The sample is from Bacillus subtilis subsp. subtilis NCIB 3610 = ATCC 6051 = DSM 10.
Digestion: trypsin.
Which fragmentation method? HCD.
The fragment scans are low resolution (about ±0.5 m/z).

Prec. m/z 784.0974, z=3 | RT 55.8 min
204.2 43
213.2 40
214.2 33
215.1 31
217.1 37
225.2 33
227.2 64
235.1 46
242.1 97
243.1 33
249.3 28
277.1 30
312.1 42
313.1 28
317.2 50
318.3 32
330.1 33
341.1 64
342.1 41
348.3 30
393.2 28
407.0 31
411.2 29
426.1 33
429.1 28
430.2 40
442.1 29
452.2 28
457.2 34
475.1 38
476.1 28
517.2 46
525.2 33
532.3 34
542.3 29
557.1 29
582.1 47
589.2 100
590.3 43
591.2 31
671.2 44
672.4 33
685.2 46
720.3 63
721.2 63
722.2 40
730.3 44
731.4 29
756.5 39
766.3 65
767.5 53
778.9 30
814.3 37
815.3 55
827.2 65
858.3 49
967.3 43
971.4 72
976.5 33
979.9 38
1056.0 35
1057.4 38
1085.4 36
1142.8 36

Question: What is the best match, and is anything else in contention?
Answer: LQPENPTM(+15.99)EPIILQNVSILGK (0.99)

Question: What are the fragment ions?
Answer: y2 204.2, y3 317.2, y4 430.2, y5 517.2, y7 730.3, y8 858.3, y9 971.4, b2 242.1, b5 582.1